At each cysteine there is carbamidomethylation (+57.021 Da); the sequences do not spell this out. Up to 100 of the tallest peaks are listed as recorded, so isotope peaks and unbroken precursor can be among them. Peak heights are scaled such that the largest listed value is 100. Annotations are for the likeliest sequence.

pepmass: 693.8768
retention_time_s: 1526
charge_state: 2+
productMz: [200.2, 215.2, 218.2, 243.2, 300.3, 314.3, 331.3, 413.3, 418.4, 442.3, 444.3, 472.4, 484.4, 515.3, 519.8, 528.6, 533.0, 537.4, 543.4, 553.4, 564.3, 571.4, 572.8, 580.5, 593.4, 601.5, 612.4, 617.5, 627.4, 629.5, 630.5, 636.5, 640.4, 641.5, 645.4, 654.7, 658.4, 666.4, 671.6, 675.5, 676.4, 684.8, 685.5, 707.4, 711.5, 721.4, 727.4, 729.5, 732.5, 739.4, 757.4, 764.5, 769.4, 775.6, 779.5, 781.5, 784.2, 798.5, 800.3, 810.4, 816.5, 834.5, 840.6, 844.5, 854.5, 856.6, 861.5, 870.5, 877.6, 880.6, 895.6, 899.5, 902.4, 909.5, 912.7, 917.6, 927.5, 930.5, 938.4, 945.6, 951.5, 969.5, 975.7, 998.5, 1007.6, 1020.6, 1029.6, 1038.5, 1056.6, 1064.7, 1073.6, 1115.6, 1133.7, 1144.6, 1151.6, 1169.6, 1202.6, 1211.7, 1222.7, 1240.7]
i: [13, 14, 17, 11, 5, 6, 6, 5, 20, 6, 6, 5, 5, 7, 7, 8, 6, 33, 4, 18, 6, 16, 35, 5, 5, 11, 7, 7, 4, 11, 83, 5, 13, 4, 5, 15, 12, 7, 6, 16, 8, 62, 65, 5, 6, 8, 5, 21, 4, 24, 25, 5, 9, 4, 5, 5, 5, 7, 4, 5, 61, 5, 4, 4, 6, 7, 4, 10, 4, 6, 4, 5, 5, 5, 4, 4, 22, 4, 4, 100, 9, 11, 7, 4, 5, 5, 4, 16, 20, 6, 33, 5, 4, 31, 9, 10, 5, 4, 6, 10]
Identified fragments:
- 218.2: y2 +AK
- 331.3: y3 +I
- 418.4: y4 +S
- 630.5: y6 +PD
- 729.5: y7 +V
- 816.5: y8 +S
- 945.6: y9 +E
- 1073.6: y10 +K
- 537.4: y10(2+)
- 1144.6: y11 +A
- 572.8: y11(2+)
- 629.5: y12(2+) +L
- 243.2: b2 +EL
- 442.3: b4 +AK
- 571.4: b5 +E
- 658.4: b6 +S
- 757.4: b7 +V
- 854.5: b8 +P
- 969.5: b9 +D
- 1056.6: b10 +S
- 1169.6: b11 +I
- 1240.7: b12 +A
- 200.2: y2-18
- 515.3: y5-18
- 612.4: y6-18
- 711.5: y7-18
- 798.5: y8-18
- 927.5: y9-18
- 553.4: b5-18
- 640.4: b6-18
- 739.4: b7-18
- 951.5: b9-18
- 1038.5: b10-18
- 1151.6: b11-18
- 1222.7: b12-18
- 215.2: a2
- 543.4: a5
- 684.8: p-18(2+)
- 641.5: b6-18 13C
Interpretation: ELAKESVPDSIAK 99%
PTMs: none
Formula: C60H103N15O22
Precursor error: -0.8 ppm
Matched intensity: 67%
Cleavages seen: 12 of 12
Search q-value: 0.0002

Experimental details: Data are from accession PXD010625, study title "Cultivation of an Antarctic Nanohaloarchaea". Sample conditions: run type: fraction series; organism: Candidatus Nanohaloarchaeum antarcticus with Halorubrum lacusprofundi (enrichment co-culture); material: cells (whole cell protein extract); extract: SDS-PAGE gel slice, in-gel trypsin digest; fraction: gel slice below 52 kDa. Proteins were proteolysed with trypsin. Instrument = Orbitrap Fusion Lumos. Low-resolution MS/MS; allow 0.5 m/z on fragment masses.